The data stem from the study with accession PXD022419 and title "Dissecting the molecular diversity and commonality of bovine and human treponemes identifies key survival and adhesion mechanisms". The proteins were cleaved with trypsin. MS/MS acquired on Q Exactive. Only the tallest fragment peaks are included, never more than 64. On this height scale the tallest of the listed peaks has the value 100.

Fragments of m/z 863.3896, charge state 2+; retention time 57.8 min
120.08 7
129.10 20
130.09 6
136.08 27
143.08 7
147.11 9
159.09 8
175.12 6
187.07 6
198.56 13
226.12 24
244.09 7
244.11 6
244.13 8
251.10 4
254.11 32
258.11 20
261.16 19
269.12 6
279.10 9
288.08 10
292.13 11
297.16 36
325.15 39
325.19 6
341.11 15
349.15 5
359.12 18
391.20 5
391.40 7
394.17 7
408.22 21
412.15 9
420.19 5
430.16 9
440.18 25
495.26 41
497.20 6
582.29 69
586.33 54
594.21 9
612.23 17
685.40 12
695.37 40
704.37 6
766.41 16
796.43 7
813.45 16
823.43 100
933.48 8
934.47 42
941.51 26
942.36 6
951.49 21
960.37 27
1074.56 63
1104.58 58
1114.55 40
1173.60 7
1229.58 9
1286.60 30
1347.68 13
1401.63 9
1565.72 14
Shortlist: {"[-17.0265]-QAAADGDYQGALSSFNK": "high"}
Modifications: cyclisation to pyroglutamate on the N-terminus | Chemical formula: C74H108N20O28 | Theoretical neutral mass: 1724.7642 Da | Error: +0.3 ppm | Share of listed intensity explained: 70% | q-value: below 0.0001 | Order not shown by the fragments: Q1-A3
Assigned peaks: 120.08: imm. F, 129.10: y1-H2O, 130.09: y1-NH3, 136.08: imm. Y, 143.08: AA internal, 147.11: y1, 187.07: AD internal, 226.12: a3, 244.09: ADG internal, 244.13: y2-NH3, 251.10: DY-CO internal, 254.11: b3, 258.11: AAD internal, 261.16: y2, 279.10: DY internal, 288.08: DGD internal, 292.13: YQ internal, 297.16: a4, 325.15: b4, 349.15: YQG internal, 359.12: ADGD internal, 391.20: y3-NH3, 408.22: y3, 420.19: YQGA internal, 440.18: b5, 495.26: y4, 497.20: b6, 582.29: y5, 594.21: b7-H2O, 612.23: b7, 695.37: y6, 766.41: y7, 823.43: y8, 933.48: y9-H2O, 934.47: y9-NH3, 942.36: b10-H2O, 951.49: y9, 960.37: b10, 1114.55: y10, 1229.58: y11, 1286.60: y12, 1401.63: y13